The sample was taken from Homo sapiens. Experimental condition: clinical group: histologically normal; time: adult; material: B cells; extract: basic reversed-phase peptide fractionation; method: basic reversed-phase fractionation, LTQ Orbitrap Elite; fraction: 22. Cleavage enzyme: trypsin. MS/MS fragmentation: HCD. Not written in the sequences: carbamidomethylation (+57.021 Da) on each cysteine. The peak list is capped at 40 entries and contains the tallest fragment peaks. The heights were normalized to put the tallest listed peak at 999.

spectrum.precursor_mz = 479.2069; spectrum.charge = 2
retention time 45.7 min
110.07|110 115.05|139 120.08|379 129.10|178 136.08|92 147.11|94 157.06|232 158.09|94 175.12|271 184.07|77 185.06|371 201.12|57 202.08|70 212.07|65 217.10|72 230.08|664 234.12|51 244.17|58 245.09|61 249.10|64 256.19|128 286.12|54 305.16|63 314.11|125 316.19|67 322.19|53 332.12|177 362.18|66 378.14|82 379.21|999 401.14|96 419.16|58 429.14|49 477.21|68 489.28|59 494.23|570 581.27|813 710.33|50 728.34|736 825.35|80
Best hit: N(+0.98)NFSDGFR (confidence 70%); or NN(+0.98)FSDGFR (confidence 30%)
Source protein: Phosphatidylinositol-3-phosphatase SAC1 (SACM1L, Q9NTJ5)
Location: 484-491
Fragment ions for the first candidate: 120.08 (Imm-F), 158.09 (y1-NH3), 175.12 (y1), 202.08 (a2), 212.07 (b2-H2O), 230.08 (b2), 305.16 (y2-NH3), 322.19 (y2), 362.18 (y3-NH3), 379.21 (y3), 477.21 (y4-NH3), 494.23 (y4), 581.27 (y5), 710.33 (y6-H2O), 728.34 (y6), 825.35 (y7-NH3)